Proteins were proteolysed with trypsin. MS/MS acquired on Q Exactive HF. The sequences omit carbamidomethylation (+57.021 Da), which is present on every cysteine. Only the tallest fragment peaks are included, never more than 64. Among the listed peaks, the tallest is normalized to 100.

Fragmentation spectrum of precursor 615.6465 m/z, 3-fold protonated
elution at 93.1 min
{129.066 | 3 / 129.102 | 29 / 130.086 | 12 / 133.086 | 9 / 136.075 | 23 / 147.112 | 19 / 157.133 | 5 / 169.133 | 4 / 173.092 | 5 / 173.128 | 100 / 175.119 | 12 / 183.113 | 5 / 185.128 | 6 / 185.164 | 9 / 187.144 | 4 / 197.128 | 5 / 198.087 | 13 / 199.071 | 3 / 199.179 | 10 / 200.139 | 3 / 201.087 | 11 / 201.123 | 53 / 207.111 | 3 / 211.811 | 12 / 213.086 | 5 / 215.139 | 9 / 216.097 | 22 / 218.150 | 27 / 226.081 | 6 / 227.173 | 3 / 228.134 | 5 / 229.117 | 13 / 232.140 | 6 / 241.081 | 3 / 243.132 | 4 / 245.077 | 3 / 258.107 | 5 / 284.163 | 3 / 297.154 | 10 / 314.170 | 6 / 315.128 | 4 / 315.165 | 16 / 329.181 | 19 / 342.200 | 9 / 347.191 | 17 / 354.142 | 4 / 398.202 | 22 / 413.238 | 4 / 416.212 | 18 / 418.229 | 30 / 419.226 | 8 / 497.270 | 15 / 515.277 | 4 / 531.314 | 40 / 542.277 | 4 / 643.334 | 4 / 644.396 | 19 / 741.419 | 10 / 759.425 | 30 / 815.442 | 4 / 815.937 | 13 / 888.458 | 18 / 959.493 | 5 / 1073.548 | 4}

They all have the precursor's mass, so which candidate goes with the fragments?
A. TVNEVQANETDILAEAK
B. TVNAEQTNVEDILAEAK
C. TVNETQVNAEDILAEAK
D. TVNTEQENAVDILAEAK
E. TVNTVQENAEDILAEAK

It's E: TVNTVQENAEDILAEAK. The number of matched b and y ions is 9 for A, 10 for B, 12 for C, 10 for D and 15 for E.

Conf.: firm, 99%
Explained peaks: y1-H2O (129.102), y1-NH3 (130.086), y1 (147.112), int. LA-CO (157.133), int. AE-CO (173.092), a2 (173.128), b2-H2O (183.113), int. LA (185.128), int. NT-H2O (198.087), int. IL-CO (199.179), y2-H2O (200.139), int. AE (201.087), b2 (201.123), int. NT (216.097), y2 (218.150), int. IL (227.173), int. VQ (228.134), int. DI (229.117), int. ED (245.077), int. QE (258.107), b3-H2O (297.154), int. LAE (314.170), int. ENA (315.128), b3 (315.165), y3-H2O (329.181), int. DIL (342.200), y3 (347.191), b4-H2O (398.202), int. DILA (413.238), b4 (416.212), y4 (418.229), y4 isotope (419.226), b5-H2O (497.270), b5 (515.277), y5 (531.314), b6 (643.334), y6 (644.396), y7-H2O (741.419), y7 (759.425), y8 (888.458), y9 (959.493), y10 (1073.548)